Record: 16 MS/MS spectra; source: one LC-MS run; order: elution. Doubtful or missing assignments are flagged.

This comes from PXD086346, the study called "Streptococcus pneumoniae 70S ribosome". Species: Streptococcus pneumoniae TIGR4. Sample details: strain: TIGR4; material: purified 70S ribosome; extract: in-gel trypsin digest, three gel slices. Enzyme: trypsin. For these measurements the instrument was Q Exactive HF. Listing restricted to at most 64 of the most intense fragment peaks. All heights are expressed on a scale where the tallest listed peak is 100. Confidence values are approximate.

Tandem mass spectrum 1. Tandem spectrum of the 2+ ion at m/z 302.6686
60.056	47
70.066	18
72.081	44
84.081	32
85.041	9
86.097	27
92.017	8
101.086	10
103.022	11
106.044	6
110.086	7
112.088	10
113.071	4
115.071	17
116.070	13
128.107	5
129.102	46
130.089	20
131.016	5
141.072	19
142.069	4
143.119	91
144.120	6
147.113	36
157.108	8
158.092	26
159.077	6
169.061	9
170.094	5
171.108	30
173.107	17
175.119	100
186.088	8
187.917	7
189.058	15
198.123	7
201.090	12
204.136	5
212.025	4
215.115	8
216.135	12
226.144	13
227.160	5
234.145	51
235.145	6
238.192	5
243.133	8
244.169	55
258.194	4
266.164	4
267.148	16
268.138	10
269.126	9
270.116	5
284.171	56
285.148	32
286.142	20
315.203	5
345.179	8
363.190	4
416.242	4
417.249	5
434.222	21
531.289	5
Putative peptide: unknown

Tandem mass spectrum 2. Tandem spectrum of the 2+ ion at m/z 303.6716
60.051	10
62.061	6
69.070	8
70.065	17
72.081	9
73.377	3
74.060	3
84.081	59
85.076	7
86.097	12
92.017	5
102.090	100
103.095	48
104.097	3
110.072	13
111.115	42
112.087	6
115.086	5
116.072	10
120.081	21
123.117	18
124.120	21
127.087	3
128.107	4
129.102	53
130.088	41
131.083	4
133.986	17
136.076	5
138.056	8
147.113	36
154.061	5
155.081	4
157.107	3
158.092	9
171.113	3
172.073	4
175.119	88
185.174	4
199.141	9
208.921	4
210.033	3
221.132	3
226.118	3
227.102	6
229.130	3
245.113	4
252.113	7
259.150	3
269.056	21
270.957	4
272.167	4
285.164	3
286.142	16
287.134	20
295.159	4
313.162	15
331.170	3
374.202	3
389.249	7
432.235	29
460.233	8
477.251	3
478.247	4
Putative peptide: unassigned

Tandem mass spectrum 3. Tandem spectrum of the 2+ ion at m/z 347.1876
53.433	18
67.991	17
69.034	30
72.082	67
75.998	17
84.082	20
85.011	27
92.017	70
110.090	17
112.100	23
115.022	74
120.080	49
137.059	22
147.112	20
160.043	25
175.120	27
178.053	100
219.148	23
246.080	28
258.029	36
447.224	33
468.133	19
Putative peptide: unassigned

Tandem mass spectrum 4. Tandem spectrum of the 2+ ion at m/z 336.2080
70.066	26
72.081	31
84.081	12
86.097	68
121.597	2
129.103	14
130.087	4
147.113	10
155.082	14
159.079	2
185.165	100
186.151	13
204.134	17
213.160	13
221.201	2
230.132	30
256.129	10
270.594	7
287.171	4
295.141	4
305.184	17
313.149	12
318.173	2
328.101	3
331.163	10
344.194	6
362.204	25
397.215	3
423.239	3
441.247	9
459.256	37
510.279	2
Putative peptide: LVPGTGK
Assignment confidence: 85%
Also possible: something else [15%]
Calculated monoisotopic mass: 670.4014 Da | Organism: Streptococcus pneumoniae
Labelled peaks: imm. P (70.066); imm. V (72.081); imm. K-NH3 (84.081); imm. L/I (86.097); y1-H2O+ (129.103); y1-NH3+ (130.087); y1+ (147.113); int(PG) (155.082); a2+ (185.165); y2+ (204.134); b2+ (213.160); y5++ (230.132); int(PGT) (256.129); y3-H2O+ (287.171); y3+ (305.184); int(PGTG) (313.149); y4-H2O+ (344.194); y4+ (362.204); y5-H2O+ (441.247); y5+ (459.256)

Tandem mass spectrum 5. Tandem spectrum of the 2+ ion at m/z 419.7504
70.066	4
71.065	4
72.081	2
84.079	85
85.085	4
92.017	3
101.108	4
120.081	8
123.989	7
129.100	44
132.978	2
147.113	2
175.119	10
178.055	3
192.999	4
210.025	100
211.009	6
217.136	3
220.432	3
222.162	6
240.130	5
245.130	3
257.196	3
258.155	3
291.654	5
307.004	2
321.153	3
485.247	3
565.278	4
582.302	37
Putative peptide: unassigned

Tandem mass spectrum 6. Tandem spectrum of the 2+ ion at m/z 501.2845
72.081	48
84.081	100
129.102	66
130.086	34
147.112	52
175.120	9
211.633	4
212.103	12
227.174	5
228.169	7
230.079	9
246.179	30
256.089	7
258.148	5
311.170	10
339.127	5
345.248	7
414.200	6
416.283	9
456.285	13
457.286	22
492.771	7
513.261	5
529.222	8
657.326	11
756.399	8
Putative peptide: EERLEVVK
Assignment confidence: 70%
Also possible: something else [30%]
Labelled peaks: imm. V (72.081); imm. K-NH3 (84.081); y1-H2O+ (129.102); y1-NH3+ (130.086); y1+ (147.112); y2-H2O+ (228.169); y2+ (246.179); y3+ (345.248); y4-H2O+ (456.285); precursor-NH3++ (492.771); b5+ (657.326); b6+ (756.399)

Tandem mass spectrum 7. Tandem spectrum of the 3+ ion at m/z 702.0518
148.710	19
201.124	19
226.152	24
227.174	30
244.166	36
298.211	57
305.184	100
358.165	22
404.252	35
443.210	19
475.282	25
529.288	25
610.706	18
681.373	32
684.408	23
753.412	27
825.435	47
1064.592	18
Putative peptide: LTQQQPPKTEKPAQPSTPK
Assignment confidence: 60%
Also possible: something else [40%]
Labelled peaks: y2+ (244.166); y5+ (529.288); y14++ (753.412); y8+ (825.435); y10-H2O+ (1064.592)

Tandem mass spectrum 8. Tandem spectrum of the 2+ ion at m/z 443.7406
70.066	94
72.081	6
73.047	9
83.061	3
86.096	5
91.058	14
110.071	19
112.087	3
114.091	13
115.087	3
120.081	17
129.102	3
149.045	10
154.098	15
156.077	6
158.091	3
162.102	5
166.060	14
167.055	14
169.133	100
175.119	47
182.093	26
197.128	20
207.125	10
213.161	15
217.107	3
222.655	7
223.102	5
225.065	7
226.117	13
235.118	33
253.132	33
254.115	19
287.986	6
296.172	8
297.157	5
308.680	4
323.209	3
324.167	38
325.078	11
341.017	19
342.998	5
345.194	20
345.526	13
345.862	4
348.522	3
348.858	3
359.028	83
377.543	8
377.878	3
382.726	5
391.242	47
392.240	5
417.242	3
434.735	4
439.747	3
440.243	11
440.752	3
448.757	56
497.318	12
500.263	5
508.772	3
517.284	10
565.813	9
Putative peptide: unassigned

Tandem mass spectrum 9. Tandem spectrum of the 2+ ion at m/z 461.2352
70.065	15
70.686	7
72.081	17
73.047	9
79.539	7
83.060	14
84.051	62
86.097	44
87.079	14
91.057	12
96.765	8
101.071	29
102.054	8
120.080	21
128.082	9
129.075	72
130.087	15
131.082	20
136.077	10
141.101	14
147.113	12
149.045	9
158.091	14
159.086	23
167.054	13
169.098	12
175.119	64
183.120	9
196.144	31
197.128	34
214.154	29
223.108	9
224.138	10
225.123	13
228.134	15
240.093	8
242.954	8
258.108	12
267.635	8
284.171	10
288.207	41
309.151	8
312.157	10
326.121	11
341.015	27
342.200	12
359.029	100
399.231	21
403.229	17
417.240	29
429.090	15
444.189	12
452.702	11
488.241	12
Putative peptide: no peptide assigned

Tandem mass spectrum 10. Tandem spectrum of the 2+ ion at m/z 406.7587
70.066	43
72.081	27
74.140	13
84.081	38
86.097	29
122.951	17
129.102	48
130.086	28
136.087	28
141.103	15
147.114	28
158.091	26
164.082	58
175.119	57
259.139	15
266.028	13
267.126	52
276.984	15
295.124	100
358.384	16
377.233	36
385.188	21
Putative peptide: no peptide assigned

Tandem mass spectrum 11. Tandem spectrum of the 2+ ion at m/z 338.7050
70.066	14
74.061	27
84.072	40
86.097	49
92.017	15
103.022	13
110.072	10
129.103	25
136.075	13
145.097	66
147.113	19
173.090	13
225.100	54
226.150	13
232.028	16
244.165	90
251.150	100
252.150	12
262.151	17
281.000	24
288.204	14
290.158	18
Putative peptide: no confident match

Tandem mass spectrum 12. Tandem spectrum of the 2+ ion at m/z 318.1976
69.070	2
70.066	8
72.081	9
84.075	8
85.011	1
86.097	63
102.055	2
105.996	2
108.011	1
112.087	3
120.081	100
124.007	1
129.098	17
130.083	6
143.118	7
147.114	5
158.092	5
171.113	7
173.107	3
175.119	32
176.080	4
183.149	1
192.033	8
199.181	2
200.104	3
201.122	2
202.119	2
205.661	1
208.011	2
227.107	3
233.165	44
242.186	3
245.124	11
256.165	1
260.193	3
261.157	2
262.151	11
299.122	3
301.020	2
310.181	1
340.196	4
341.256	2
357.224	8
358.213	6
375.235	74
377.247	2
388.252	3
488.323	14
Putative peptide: none found

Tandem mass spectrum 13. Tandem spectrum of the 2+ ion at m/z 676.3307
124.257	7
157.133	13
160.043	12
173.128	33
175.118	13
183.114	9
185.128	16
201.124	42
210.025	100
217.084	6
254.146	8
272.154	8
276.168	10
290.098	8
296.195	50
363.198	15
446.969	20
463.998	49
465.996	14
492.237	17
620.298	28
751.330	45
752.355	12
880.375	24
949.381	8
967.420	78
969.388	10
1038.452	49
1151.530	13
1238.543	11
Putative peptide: LSLASEMQESTR
Assignment confidence: 75%
Also possible: VTLASEMQESTR [25%]
Labelled peaks (top candidate): int(LA-CO) (157.133); a2+ (173.128); y1+ (175.118); b2-H2O+ (183.114); int(LA) (185.128); b2+ (201.124); y2+ (276.168); b3-H2O+ (296.195); y3+ (363.198); y4+ (492.237); y5+ (620.298); y6+ (751.330); y7+ (880.375); y8+ (967.420); y9+ (1038.452); y10+ (1151.530)

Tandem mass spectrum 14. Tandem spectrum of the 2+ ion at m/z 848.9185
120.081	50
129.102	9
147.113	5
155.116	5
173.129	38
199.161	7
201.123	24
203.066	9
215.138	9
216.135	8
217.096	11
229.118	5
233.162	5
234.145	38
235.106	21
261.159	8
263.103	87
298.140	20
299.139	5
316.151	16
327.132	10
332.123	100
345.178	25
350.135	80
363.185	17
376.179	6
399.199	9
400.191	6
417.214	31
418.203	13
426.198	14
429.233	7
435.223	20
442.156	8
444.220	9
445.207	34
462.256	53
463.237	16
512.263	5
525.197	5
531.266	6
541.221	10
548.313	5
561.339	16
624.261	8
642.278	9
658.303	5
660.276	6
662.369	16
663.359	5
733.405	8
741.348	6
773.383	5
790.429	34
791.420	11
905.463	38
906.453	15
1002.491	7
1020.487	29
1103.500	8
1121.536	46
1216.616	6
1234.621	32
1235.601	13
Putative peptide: no confident match
Part of the spectrum fits: FDSILTDNGATVVESK/2 at m/z 848.43, with y1+ (147.113); y2+ (234.145); b2+ (263.103); b3+ (350.135); y3+ (363.185); y4+ (462.256); y6+ (662.369); y7+ (733.405); y8+ (790.429)

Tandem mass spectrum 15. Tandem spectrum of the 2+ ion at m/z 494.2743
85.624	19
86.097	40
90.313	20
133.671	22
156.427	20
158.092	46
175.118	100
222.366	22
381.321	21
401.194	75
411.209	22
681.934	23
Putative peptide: unidentified

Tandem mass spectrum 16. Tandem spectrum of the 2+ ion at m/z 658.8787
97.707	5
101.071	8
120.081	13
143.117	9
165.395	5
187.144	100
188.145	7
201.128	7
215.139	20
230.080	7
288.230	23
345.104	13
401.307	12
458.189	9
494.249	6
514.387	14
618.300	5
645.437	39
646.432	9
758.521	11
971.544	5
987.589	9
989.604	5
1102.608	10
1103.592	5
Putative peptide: not identified